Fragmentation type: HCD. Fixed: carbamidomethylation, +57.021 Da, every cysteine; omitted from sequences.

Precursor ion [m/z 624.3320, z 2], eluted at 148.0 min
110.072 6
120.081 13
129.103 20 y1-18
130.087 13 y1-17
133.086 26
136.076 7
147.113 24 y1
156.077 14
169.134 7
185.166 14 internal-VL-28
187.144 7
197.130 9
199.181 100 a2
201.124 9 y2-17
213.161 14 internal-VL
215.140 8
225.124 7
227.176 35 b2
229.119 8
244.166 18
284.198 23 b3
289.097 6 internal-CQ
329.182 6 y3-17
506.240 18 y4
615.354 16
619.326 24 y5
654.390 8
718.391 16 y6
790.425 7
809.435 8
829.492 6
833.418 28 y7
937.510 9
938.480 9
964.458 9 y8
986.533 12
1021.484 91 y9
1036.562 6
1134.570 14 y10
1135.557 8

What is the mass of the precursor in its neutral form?
The value is 1246.649 Da, the product of (m/z − 1.00728) and 2.

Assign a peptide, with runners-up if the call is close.
1) ILGMDVLCQAK | 99%

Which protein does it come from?
ATP-dependent RNA helicase DDX39A (DDX39A, O00148), residues 79 to 89 (other genes whose proteins hold it: 1).

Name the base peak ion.
The identity of the m/z 199.181 peak is a2: the first 2 residues (IL), charge 1+, minus CO.